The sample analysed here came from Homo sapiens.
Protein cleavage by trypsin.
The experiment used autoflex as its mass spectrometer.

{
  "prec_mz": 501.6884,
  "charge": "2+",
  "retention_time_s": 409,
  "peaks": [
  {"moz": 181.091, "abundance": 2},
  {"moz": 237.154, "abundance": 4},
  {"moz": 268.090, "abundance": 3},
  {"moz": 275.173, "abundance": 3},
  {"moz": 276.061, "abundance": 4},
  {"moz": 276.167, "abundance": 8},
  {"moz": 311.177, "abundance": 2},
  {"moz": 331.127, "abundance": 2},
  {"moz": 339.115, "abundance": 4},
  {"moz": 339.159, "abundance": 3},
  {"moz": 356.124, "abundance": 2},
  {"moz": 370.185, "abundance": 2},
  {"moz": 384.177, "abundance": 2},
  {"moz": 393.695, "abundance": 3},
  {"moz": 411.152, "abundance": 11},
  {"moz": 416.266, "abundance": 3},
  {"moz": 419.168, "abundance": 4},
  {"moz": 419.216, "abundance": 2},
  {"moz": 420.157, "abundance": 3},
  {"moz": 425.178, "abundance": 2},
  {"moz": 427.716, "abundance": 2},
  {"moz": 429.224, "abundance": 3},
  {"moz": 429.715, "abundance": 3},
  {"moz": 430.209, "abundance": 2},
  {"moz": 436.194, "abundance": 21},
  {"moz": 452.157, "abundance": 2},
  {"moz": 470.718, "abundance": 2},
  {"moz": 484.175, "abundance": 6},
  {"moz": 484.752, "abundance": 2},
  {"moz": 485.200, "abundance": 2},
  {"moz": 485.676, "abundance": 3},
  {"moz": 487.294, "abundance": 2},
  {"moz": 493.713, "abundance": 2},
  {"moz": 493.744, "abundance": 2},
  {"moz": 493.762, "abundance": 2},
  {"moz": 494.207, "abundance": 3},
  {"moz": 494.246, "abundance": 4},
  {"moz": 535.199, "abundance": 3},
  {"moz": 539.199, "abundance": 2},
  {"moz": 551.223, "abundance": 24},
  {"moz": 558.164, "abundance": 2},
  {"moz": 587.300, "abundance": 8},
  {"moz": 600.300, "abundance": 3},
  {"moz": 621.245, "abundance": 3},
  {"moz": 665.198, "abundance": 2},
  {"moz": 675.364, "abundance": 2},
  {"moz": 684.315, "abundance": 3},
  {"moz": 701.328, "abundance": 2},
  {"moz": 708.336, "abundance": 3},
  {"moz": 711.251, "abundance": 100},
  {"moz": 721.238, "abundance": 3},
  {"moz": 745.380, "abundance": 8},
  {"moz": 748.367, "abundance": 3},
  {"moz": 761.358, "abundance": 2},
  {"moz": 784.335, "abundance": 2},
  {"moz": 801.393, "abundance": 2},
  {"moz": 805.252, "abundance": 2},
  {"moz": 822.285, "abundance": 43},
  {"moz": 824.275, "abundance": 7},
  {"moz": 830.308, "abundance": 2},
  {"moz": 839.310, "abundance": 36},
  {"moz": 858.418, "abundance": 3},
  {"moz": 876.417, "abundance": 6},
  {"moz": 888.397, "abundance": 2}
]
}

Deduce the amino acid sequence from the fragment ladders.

Precursor m/z 501.6884, charge 2+, neutral mass 1001.362 Da.

y-ion ladder, read starting at the C-terminus, from H2O plus a proton (19.018):
y2 276.167: +257.149 = maybe E + K, or R + T; order not shown
y3 436.194: +160.027 = C(+57.02)
y4 551.223: +115.029 = D
y5 711.251: +160.028 = C(+57.02)
y6 839.310: +128.059 = Q
Taking the last y ion from MH+ leaves 163.06 = Y

Putting the steps together: YQC(cam)DC(cam)<257.149>. This is not a full sequence.

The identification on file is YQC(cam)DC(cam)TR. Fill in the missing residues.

257.149 = TR (calculated 257.149)
Total: 1001.370 Da calculated, 1001.362 Da from the precursor.

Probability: 0.99
Peak assignments: y2 (276.167); y5^2 (356.124); y6-H2O^2 (411.152); y3-NH3 (419.168); y6^2 (420.157); y3 (436.194); b3 (452.157); y4 (551.223); y5 (711.251); y6-NH3 (822.285); y6 (839.310)